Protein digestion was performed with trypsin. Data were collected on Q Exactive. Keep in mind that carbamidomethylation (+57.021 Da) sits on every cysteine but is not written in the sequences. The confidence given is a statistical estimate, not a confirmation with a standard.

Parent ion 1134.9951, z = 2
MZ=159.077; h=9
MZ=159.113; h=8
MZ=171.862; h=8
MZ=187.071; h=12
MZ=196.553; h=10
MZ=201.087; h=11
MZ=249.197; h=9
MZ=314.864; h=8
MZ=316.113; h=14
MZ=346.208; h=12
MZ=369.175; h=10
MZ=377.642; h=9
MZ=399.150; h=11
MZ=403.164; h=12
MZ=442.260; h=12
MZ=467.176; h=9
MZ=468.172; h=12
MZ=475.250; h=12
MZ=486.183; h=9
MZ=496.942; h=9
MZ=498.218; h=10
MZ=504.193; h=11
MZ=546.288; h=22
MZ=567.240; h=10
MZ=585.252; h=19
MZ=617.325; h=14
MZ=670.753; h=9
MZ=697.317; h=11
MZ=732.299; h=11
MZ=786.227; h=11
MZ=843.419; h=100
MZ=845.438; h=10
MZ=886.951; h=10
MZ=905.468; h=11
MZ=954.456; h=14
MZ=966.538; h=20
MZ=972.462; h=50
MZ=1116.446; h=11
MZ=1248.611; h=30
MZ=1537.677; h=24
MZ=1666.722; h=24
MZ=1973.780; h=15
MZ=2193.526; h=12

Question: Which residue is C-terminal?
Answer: It is lysine (K).

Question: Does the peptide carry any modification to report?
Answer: The answer is no.

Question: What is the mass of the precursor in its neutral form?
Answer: The calculation (m/z − 1.00728) × 2 returns 2267.976 Da.

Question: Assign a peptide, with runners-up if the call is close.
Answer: {"DAETSVECEIYEPEAAEAQK": 0.99}

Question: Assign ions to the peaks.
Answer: 159.077 -> a2; 187.071 -> b2; 201.087 -> int AE; 316.113 -> b3; 346.208 -> y3; 369.175 -> int PEAA; 399.150 -> b4-H2O; 403.164 -> int CEI; 475.250 -> y4; 486.183 -> b5-H2O; 498.218 -> int PEAAE; 504.193 -> b5; 546.288 -> y5; 585.252 -> b6-H2O; 617.325 -> y6; 732.299 -> b7; 843.419 -> y8; 954.456 -> y9-H2O; 972.462 -> y9; 1116.446 -> b10-H2O; 1248.611 -> y11; 1537.677 -> y13; 1666.722 -> y14

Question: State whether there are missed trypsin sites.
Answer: No, none.